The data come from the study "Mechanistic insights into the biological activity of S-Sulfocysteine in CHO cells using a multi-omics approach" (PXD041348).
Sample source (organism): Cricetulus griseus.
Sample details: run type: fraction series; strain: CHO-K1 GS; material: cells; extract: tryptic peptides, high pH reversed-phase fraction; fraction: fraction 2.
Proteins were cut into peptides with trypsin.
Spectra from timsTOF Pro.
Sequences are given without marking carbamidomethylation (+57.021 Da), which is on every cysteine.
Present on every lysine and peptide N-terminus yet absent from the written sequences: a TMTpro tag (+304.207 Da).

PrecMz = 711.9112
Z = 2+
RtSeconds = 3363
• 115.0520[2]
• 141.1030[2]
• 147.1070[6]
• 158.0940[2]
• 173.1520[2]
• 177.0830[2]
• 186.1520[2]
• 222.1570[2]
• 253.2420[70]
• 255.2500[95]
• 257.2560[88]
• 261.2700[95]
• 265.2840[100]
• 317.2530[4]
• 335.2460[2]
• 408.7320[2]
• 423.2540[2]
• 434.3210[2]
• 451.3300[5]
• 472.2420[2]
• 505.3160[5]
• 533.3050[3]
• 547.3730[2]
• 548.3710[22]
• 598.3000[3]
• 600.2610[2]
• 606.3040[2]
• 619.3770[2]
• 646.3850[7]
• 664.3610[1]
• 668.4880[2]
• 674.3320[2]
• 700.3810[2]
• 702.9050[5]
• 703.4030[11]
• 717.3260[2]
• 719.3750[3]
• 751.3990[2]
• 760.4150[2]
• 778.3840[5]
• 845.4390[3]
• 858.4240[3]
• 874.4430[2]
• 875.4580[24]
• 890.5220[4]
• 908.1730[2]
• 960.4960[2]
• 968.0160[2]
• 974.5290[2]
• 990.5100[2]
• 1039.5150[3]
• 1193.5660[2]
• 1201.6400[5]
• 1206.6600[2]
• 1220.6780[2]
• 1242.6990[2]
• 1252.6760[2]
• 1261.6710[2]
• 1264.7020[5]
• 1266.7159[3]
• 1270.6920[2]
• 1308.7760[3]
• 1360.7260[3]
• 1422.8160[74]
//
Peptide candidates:
  NNINDPK (0.90)
Modified residues: only the fixed ones
Elemental formula: C49[13C]14H105N13[15N]4O19
Precursor mass error: -3.2 ppm
Share of listed intensity explained: 21%
Backbone bonds with an ion: 4 of 6
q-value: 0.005
Neutral mass: 1421.808 Da
Residues the ladder does not order: N1-N2, P6-K7
Fragment annotation:
533.3050: b2
548.3710: y2
646.3850: b3
702.9050: precursor-18(2+)
703.4030: precursor-17(2+)
760.4150: b4
858.4240: b5-17
875.4580: b5
890.5220: y5
1422.8160: precursor